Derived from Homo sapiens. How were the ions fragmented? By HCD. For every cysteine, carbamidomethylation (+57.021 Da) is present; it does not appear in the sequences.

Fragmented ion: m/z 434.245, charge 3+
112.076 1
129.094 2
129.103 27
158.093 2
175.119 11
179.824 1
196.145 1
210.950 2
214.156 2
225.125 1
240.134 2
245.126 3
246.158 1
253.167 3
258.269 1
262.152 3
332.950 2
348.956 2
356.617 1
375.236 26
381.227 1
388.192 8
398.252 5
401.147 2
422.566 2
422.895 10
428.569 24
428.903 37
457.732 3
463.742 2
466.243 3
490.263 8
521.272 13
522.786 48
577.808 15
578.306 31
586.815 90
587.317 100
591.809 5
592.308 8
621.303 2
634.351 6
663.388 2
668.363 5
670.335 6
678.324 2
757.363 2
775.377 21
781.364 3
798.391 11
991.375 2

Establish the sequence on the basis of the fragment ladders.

At charge 3+, a precursor m/z of 434.245 gives a neutral mass of 1299.713 Da.

y series read C-terminus first; origin at water plus a proton (19.018):
y1 175.119: +156.101 = R
y2 262.152: +87.033 = S
y3 375.236: +113.084 = L/I
y4 490.263: +115.027 = D
y5 621.303: +131.040 = M
y6 678.324: +57.021 = G
y7 775.377: +97.053 = P
Spacing between the final y ion and MH+: 525.34 = unidentified residues

So far the sequence reads [gap 525.34]PGMDLSR, with masses in place of the unread parts. L = Leu or Ile.

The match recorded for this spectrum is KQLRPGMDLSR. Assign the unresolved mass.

- KQLR: calculated 525.339, observed 525.34
Total: 1299.708 Da calculated, 1299.713 Da from the precursor.

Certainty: 0.99
Identified fragments: {"y1-NH3+": 158.093, "y1+": 175.119, "b2-NH3+": 240.134, "y2-NH3+": 245.126, "y2+": 262.152, "y3+": 375.236, "y7++": 388.192, "internal QLR": 398.252, "internal PGMD": 401.147, "precursor-NH3+++": 428.569, "precursor-NH3+++ 13C": 428.903, "y8-NH3++": 457.732, "b8++": 463.742, "y8++": 466.243, "y4+": 490.263, "y9++": 522.786, "y10-H2O++": 577.808, "y10-NH3++": 578.306, "y10++": 586.815, "y10++ 13C": 587.317, "y5+": 621.303, "b6-NH3+": 663.388, "y6+": 678.324, "y7-H2O+": 757.363, "y7+": 775.377}